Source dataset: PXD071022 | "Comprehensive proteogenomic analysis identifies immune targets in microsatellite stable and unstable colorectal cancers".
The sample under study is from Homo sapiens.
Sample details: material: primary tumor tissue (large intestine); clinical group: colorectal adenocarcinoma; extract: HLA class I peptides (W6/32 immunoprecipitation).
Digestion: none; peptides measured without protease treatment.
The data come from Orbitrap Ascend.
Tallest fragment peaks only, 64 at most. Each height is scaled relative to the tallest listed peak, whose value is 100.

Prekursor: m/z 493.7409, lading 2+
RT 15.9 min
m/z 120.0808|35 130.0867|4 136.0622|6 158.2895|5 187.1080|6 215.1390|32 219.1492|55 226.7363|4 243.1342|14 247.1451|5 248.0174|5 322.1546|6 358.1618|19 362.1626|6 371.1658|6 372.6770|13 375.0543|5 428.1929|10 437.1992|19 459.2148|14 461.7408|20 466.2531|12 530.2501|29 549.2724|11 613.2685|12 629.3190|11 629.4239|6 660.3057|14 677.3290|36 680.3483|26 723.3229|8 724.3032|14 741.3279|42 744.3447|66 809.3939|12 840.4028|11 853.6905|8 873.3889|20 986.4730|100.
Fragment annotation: y2 at 322.1546, y3 at 459.2148, y4 at 530.2501, y5 at 629.3190, y6 at 744.3447, y6^2 at 372.6770, y7 at 873.3889, y7^2 at 437.1992, b2 at 243.1342, b3 at 358.1618, y4-64 at 466.2531, y6-64 at 680.3483, y7-64 at 809.3939, y7-18^2 at 428.1929, a2 at 215.1390, parent-64^2 at 461.7408, parent at 986.4730
Best match: IEDVAHRM[Oxidation]
Certainty: 99%
Modified residues: oxidation on M8; Theoretical neutral mass: 985.4651 Da; From protein: tRNA N6-adenosine threonylcarbamoyltransferase (OSGEP, Q9NPF4); Location: 211-218; Species: Homo sapiens; Measured neutral mass: 985.467 Da